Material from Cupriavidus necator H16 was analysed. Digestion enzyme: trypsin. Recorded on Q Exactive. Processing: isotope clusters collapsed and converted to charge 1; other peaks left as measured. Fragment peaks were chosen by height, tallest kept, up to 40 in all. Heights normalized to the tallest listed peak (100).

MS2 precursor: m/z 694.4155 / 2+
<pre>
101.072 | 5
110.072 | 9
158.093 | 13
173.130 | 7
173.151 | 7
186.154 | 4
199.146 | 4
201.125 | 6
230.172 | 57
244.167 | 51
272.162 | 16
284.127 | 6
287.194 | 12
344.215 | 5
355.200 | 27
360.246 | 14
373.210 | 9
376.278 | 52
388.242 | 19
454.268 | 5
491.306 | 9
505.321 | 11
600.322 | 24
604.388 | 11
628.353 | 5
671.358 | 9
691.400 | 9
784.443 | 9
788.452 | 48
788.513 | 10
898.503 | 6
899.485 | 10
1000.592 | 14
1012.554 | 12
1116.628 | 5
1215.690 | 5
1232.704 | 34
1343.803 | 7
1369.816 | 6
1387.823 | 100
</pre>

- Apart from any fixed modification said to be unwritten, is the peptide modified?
  Yes, the peptide has a TMT 6/10/11-plex tag on the N-terminus and a TMT 6/10/11-plex tag on K9.

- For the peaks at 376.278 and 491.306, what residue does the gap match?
  The peaks are 115.028 apart, matching aspartate (D) with residue mass 115.027.

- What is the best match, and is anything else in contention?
  * (+229.16)-GTPDAILDK(+229.16) (99%)

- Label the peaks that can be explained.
  y1 +K(+229.16) = 376.278 | y2 +D = 491.306 | y3 +L = 604.388 | y5 +AI = 788.513 | y7 +PD = 1000.592 | b1 +(+229.16)-G = 287.194 | b2 +T = 388.242 | b4 +PD = 600.322 | b5 +A = 671.358 | b6 +I = 784.443 | b8 +LD = 1012.554 | a2 = 360.246 | precursor = 1387.823 | internal PDA = 284.127 | tag ion = 230.172

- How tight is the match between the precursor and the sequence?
  The m/z calculates to 694.4135, so the error is +2.9 ppm.

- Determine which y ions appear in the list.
  y1, y2, y3, y5 and y7.